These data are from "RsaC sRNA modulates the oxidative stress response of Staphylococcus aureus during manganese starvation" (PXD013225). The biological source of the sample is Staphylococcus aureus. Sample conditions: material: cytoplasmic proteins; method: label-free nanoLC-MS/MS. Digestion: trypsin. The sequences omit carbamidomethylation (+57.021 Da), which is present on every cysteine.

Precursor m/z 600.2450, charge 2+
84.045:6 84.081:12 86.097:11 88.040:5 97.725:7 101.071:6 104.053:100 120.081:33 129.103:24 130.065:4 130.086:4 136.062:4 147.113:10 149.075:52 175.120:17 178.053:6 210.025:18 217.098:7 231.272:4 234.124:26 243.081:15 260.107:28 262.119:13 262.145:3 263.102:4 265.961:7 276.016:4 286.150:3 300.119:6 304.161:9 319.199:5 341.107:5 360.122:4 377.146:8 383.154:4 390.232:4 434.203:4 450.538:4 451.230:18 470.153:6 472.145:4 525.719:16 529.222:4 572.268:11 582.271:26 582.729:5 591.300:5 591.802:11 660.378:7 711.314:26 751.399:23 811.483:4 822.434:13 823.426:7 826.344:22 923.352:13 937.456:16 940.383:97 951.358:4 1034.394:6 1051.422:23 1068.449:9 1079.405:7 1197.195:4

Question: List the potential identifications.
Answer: MQNDEMFER (0.99)

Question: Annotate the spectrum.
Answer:
- y1, 175.12
- y2, 304.16
- y3, 451.23
- y4, 582.27
- y5, 711.31
- y6, 826.34
- y7, 940.38
- y8, 1068.45
- b2, 260.11
- y2-H2O, 286.15
- y3-NH3, 434.20
- y7-NH3, 923.35
- y8-NH3, 1051.42
- y8-H2O++, 525.72
- b2-NH3, 243.08
- b4-NH3, 472.15
- immonium E-H2O, 84.05
- immonium D, 88.04
- immonium Q, 101.07
- immonium M, 104.05
- immonium F, 120.08
Probable co-eluting peptide: NFDAPTYATAK (2+), giving y1 147.11, b2 262.12, y3 319.20, b3 377.15, y4 390.23, y7 751.40, y8 822.43